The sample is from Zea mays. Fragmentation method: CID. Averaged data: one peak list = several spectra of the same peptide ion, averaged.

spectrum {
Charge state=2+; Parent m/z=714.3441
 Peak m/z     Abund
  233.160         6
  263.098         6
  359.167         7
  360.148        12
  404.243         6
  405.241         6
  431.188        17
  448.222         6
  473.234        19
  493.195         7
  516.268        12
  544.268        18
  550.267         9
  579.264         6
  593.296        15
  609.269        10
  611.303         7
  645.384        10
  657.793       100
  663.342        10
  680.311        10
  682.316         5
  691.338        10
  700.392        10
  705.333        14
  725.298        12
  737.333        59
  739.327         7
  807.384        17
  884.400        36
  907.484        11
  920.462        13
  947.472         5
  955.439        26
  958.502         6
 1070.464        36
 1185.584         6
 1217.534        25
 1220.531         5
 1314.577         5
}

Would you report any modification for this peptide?
Yes. To report: deamidation on N4.

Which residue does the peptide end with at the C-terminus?
Arginine, i.e. R.

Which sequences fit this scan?
LPFN(+0.98)AFGTMAMAR (prob. 0.99)

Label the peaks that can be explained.
263.10  int FN(+0.98)
360.15  int PFN(+0.98)
431.19  int PFN(+0.98)A
448.22  y4
473.23  b4
516.27  a5
544.27  b5
579.26  y5
609.27  y11 2+
657.79  y12 2+
663.34  a6
680.31  y6
691.34  b6
705.33  parent-H2O 2+
737.33  y7
884.40  y8
955.44  y9
1070.46  y10
1217.53  y11
1314.58  y12

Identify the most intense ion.
The peak at m/z 657.793 is the ion y12 2+, which here means the last 12 residues (PFNAFGTMAMAR), charge 2+.